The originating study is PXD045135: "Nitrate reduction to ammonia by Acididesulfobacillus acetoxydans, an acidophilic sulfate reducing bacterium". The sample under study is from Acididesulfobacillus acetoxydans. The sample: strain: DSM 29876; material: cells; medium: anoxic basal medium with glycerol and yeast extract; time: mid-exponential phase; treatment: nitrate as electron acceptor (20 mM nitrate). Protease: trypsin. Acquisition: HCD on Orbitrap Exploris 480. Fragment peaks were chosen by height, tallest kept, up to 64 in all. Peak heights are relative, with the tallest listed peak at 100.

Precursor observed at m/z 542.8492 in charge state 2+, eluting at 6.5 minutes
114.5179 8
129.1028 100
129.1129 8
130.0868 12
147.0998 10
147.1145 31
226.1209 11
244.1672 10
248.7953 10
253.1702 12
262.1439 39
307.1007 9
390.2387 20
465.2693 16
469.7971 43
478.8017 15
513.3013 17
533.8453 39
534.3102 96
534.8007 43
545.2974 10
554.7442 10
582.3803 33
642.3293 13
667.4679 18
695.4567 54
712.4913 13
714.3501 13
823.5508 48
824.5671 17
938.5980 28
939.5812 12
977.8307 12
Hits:
  LRQALIKDK (near certain, 99%)
Mods: none
Error: +6.8 ppm
Explained intensity: 58%
Cleavages seen: 4 of 8
Protein's organism: Acididesulfobacillus acetoxydans
Observed mass: 1083.684 Da
Residues the ladder does not order: L1-L5
Ion assignments:
147.1145 y1
262.1439 y2
390.2387 y3
582.3803 b5
695.4567 b6
823.5508 b7
938.5980 b8
469.7971 b8++
129.1028 y1-H2O
130.0868 y1-NH3
253.1702 b2-NH3
667.4679 a6
533.8453 parent-H2O++